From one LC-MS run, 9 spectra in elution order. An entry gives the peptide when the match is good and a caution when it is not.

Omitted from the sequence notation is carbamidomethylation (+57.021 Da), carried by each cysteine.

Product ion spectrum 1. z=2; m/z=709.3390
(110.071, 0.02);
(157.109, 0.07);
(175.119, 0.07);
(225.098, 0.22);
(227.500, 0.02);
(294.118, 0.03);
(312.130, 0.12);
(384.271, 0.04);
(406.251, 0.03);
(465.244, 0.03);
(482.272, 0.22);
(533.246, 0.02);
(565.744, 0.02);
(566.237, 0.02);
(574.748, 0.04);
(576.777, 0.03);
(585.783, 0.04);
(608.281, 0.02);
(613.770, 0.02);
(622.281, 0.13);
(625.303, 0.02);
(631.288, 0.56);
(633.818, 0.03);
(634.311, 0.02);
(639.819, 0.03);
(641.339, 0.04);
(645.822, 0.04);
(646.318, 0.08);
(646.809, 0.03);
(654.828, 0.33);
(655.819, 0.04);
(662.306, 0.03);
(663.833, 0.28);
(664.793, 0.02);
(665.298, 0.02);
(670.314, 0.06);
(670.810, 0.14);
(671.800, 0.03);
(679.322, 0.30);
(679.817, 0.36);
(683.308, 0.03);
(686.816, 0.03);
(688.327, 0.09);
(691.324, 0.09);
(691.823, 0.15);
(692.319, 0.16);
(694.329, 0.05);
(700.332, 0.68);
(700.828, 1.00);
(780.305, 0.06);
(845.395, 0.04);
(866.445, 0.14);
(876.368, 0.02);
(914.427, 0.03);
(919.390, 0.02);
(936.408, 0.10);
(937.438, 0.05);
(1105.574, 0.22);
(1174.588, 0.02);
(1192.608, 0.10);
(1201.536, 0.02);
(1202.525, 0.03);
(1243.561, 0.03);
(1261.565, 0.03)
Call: no confident match

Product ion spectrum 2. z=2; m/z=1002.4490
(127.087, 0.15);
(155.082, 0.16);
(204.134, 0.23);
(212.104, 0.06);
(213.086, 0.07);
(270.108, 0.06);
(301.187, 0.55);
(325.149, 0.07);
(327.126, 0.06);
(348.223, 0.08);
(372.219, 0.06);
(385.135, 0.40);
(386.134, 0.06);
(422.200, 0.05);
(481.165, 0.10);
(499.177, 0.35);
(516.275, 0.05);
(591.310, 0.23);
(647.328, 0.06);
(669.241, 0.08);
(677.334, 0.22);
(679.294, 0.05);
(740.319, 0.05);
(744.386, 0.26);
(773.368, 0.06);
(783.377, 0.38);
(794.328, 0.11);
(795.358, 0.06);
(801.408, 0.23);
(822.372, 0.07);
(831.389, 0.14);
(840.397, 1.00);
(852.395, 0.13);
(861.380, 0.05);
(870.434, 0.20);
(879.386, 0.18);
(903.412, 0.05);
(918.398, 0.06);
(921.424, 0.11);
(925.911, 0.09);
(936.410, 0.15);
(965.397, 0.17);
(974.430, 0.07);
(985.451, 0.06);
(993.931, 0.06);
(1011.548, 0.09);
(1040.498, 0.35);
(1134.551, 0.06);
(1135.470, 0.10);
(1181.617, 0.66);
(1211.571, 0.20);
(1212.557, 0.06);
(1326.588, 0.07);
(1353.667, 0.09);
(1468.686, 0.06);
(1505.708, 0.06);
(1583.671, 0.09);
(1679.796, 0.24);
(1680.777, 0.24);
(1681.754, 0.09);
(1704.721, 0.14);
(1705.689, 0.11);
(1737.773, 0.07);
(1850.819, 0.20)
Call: GPP(ox)GPP(ox)GSNGNP(ox)GPP(ox)GSSGAPGK
Reliability: more likely than not, 70%
Fragment ions: y19++ 840.397, y3 301.187, y12 1040.498, y2 204.134, y10 870.434, y14 1211.571, b2 155.082, a2 127.087, y19-H2O++ 831.389, b4 325.149, b15-H2O 1326.588, y9 773.368, precursor-NH3++ 993.931, y4 372.219, b8 679.294, y6 516.275, b5 422.200

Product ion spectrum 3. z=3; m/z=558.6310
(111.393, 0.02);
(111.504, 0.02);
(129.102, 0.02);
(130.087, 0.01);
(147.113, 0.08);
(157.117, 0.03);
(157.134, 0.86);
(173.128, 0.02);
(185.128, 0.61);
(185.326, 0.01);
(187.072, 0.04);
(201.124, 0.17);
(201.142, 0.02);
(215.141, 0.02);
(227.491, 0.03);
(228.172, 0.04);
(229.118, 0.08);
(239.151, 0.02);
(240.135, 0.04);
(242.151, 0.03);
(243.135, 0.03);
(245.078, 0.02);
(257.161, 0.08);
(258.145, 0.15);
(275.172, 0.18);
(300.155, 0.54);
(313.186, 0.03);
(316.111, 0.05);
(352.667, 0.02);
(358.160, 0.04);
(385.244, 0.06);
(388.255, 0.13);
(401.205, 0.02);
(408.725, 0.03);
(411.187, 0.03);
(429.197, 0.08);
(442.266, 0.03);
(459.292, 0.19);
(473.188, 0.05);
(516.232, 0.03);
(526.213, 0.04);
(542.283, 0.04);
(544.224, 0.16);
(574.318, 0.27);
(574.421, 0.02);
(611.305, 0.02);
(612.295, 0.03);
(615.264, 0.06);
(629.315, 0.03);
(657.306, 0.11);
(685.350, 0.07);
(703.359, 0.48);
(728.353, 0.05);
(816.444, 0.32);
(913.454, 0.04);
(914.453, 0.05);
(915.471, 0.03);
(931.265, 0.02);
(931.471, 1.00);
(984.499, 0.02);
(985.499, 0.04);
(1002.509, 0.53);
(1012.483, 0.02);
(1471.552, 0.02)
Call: DARSKLADLEDALQK with an M+1 precursor
Reliability: almost certain, 99%
Fragment ions: y8 931.471, int LA-CO 157.134, int LA 185.128, int LAD 300.155, y9 1002.509, y6 703.359, y7 816.444, y5 574.318, y4 459.292, y2 275.172, int DL-CO 201.124, y2-NH3 258.145, y3 388.255, int ADLE 429.197, y1 147.113, int DL 229.118, y2-H2O 257.161, y6-H2O 685.350, int DLED 473.188, int EDA 316.111, y8-NH3 914.453, int DLE 358.160, y8-H2O 913.454, y9-H2O isotope 985.499, b2 187.072, int LQ 242.151, int ALQ 313.186, y4-NH3 442.266, y7++ 408.725, int LE 243.135, y9-H2O 984.499, y1-H2O 129.102, int LE-CO 215.141, int ED 245.078, y1-NH3 130.087

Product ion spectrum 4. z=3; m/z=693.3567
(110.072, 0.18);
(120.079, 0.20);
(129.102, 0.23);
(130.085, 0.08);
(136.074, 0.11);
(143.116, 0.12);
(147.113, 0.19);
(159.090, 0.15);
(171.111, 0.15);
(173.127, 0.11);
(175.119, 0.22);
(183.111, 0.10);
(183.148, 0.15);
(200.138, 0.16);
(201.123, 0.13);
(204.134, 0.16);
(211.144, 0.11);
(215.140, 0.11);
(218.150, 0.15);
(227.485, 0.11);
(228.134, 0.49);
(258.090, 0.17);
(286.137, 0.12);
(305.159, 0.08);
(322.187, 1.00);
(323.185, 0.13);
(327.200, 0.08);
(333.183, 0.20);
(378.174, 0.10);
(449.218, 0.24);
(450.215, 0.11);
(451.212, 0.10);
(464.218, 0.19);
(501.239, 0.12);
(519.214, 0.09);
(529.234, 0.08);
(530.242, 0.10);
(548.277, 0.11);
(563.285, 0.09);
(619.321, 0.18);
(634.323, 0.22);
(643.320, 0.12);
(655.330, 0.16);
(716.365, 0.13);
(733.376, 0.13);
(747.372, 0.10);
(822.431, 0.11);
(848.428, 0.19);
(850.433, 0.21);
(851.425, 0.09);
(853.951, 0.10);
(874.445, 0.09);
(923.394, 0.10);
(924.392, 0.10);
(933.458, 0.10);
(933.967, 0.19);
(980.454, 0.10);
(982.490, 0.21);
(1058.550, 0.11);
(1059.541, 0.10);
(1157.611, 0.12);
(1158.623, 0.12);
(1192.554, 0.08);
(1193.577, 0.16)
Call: LYTQNIDGLERASGIPDSK with an M+1 precursor
Reliability: highly likely, 85%
Fragment ions: y1-H2O 129.102, y16++ 850.433, y18++ 982.490, y1 147.113, y18+++ 655.330, b6-NH3 716.365, imm. Y 136.074, y10 1059.541, y1-NH3 130.085

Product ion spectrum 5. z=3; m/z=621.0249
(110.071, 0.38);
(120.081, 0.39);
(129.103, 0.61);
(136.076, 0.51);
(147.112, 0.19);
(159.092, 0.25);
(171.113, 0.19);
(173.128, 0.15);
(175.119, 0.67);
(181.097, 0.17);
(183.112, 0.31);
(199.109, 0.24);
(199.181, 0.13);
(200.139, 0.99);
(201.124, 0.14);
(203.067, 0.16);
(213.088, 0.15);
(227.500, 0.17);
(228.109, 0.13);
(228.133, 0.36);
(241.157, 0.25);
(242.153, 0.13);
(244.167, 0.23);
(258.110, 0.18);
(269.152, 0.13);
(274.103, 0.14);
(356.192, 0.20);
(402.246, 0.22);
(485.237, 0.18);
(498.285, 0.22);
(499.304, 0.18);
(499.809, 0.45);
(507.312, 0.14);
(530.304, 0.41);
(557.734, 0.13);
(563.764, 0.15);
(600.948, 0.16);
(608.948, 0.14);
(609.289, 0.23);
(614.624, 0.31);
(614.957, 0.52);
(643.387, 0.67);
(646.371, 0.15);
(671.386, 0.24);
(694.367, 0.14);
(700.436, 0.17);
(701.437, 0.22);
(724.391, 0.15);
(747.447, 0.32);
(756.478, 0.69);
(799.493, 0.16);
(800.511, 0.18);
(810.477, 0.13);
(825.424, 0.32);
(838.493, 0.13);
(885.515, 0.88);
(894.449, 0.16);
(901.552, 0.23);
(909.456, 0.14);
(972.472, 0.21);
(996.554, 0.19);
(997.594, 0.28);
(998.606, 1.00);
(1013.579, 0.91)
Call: unidentified

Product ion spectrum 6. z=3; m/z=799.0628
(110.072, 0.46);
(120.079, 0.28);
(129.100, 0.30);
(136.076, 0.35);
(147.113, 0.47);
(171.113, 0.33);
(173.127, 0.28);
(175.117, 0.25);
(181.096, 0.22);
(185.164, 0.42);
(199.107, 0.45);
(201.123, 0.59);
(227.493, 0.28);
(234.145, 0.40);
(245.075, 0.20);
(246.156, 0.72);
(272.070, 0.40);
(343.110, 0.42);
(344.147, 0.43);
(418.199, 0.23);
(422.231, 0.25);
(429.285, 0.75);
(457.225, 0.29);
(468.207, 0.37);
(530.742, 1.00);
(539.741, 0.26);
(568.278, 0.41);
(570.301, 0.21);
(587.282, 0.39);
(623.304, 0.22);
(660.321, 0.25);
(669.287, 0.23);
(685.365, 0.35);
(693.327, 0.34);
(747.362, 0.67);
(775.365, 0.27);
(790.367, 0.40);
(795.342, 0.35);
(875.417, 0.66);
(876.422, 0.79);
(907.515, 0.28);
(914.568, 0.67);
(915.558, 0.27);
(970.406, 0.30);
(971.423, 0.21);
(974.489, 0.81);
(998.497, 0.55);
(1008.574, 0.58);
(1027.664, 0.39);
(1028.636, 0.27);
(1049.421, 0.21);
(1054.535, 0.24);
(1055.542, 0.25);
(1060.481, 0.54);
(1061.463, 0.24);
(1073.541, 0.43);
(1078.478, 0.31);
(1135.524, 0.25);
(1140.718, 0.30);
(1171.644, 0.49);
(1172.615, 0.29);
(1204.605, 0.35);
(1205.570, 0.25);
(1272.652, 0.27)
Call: N(deam)GNHVANSPVSIMVVQSEIGDAR
Reliability: about even, 55%
Alternative assignments: NGNHVAN(deam)SPVSIMVVQSEIGDAR (less likely, 20%); NGN(deam)HVANSPVSIMVVQSEIGDAR (less likely, 20%)
The fragments leave the site open.
Fragment ions under the best match: b11-H2O++ 530.742, y9 974.489, y2 246.156, y7 747.362, y8 875.417, b11-H2O 1060.481, imm. H 110.072, y10 1073.541, b12-H2O++ 587.282, y11 1204.605, b8 795.342, b11 1078.478, b11++ 539.741, y1 175.117, y10-H2O 1055.542, y6 660.321, b11-NH3 1061.463, y4 418.199, y3++ 181.096

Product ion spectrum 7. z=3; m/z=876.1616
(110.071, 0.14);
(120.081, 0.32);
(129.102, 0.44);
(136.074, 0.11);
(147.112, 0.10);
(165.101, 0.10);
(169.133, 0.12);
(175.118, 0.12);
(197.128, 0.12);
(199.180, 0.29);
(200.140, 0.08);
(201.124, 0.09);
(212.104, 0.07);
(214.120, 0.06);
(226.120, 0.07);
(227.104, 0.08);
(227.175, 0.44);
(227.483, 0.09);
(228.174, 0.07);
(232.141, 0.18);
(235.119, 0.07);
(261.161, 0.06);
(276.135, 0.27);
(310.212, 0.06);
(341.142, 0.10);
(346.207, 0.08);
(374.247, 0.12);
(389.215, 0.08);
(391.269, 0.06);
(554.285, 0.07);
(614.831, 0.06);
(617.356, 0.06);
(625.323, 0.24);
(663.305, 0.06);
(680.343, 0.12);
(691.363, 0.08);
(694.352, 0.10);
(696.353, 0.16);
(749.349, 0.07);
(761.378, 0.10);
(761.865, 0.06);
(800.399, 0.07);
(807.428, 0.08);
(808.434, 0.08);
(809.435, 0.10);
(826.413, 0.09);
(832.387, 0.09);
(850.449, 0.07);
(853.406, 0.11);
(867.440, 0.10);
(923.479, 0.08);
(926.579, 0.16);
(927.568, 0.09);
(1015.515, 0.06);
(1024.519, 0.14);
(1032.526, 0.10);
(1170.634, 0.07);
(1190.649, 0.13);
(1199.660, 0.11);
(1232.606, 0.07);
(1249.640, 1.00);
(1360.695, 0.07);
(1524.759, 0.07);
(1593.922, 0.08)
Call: VKGWVNPNHPVLLEDPVLSAIAQK with an M+2 precursor
Reliability: more likely than not, 80%
Fragment ions: y1-H2O 129.102, y9 926.579, imm. H 110.071, y22-NH3++ 1190.649, y1 147.112, b9 1032.526, y3 346.207, y11 1170.634, b2 228.174, b9-NH3 1015.515, b11++ 614.831, y6 617.356

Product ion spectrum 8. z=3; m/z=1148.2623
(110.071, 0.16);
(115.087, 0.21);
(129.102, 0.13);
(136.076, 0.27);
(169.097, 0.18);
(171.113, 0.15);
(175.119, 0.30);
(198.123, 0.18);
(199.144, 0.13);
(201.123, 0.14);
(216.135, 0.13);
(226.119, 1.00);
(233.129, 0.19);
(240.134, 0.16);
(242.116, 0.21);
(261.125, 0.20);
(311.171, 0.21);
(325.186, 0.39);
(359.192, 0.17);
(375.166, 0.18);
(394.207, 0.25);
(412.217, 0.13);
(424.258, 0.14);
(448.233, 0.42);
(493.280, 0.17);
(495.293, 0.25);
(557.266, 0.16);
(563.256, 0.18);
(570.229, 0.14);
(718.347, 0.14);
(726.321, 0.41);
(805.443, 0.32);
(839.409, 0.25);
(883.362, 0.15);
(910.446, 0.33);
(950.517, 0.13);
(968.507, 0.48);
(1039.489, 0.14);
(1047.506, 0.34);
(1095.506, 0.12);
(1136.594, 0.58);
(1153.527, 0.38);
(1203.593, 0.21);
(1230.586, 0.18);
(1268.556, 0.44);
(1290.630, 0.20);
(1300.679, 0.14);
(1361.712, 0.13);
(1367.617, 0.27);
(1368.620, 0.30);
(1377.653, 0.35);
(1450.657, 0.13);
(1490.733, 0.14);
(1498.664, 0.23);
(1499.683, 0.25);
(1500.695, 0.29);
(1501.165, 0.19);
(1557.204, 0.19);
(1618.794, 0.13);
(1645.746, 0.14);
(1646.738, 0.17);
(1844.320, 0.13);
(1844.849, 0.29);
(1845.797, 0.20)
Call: ALPAAAIEGPAYN(deam)RALSRQLSSGVSEIQQTADR with an M+1 precursor
Reliability: about even, 50%
Alternative assignments: ALPAAAIEGPAYNRALSRQLSSGVSEIQQTADR with an M+2 precursor (less likely, 30%); ALPAAAIEGPAYNRALSRQ(deam)LSSGVSEIQQTADR with an M+1 precursor (less likely, 10%)
A deamidated peptide is hard to tell from a heavier isotope of the unmodified one.
Fragment ions under the best match: y13 1377.653, y9 1047.506, y1 175.119, imm. Y 136.076, b6 495.293, y11 1203.593, y12 1290.630, b5 424.258, y6 718.347, y14 1490.733, y15 1618.794

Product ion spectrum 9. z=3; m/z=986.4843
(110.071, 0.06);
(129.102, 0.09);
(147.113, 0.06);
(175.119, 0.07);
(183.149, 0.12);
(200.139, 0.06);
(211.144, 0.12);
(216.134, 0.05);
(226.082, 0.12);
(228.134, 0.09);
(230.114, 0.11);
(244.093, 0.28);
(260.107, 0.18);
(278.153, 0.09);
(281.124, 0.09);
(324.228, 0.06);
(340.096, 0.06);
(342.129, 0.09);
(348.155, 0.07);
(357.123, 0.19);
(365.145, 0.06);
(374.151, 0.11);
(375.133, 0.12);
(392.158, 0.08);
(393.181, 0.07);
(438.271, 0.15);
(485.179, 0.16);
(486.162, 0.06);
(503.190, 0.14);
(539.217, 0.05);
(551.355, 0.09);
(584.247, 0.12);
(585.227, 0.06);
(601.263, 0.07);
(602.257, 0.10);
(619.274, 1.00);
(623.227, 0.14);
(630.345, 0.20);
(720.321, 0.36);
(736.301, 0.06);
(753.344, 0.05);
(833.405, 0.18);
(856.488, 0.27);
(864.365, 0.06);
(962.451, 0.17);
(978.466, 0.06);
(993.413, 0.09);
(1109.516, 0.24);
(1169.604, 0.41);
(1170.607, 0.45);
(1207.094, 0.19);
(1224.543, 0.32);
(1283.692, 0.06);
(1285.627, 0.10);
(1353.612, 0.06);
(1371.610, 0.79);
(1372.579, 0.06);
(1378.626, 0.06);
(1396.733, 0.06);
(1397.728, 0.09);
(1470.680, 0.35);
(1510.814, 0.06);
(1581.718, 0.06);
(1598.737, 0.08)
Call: TQSNLPTSLEGLSHLADVDLSCNDLTR with an M+1 precursor
Reliability: about even, 50%
Fragment ions: y22++ 1207.094, b2 230.114, y1 175.119, y12 1378.626, y8 978.466, imm. H 110.071

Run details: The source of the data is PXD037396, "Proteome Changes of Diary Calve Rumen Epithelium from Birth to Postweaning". The sample analysed here came from Bos taurus. The sample: strain: Holstein; material: rumen epithelium. Proteins were subjected to digestion with trypsin. Instrument: Q Exactive HF; fragmentation: HCD.